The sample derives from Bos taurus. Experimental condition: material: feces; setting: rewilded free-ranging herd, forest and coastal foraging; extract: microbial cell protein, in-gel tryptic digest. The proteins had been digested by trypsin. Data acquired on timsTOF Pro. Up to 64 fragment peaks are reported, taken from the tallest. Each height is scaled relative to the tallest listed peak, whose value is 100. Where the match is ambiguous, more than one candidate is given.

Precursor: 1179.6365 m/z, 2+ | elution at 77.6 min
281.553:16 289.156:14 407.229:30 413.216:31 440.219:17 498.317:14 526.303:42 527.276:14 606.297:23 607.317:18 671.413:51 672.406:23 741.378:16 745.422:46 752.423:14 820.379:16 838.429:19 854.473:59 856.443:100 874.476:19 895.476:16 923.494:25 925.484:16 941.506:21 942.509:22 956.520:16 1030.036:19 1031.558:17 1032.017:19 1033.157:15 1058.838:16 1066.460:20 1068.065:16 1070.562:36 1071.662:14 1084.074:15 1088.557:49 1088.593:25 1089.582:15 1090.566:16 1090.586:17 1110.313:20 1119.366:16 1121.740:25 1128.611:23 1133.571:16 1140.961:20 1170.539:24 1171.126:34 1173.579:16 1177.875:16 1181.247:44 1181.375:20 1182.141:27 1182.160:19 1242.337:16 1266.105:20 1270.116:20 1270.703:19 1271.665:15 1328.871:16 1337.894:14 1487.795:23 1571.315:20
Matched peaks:
  407.229 y(3) +PYK
  745.422 y(7)
  874.476 y(8) +E
  1270.703 y(12)
  413.216 b(4)
  526.303 b(5) +L
  741.378 b(7) +SQ
  854.473 b(8) +L
  941.506 b(9) +S
  1088.557 b(10) +F
  856.443 y(8)-H2O
  956.520 y(9)-NH3
  1487.795 y(14)-NH3
  923.494 b(9)-H2O
  1070.562 b(10)-H2O
  1171.126 p-NH3(2+)
  942.509 b(9) M+1
Proposed peptide: [+57.0215]-LQGGLSQLSFPLSVEPALGPYK
Conf.: 0.40